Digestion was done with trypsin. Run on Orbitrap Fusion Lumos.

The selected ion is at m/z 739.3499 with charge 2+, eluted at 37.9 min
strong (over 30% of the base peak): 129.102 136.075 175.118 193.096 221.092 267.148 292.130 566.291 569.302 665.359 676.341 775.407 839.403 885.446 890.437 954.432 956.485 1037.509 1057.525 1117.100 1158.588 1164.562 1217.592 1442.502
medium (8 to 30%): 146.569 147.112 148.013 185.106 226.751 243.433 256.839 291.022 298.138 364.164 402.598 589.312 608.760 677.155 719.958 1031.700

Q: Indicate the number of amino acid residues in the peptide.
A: Length: 14 residues.

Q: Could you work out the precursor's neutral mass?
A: Multiplying (m/z − 1.00728) by 2 gives a neutral mass of 1476.685 Da.

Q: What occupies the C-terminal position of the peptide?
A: Lysine (K)

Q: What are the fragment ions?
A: {"129.102": "y1-18", "136.075": "immonium Y", "147.112": "y1", "292.130": "a3", "566.291": "y5", "665.359": "y6", "885.446": "y8", "956.485": "y9", "1057.525": "y10"}

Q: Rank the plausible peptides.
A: GDFTTAGYVGFNTK
Chance of being right: 99%
Probably mixed in: GYASFDYSPIGM[Oxidation]R (2+), giving y1 175.118, b2 221.092, y5 589.312, y6 676.341, y7 839.403, y8 954.432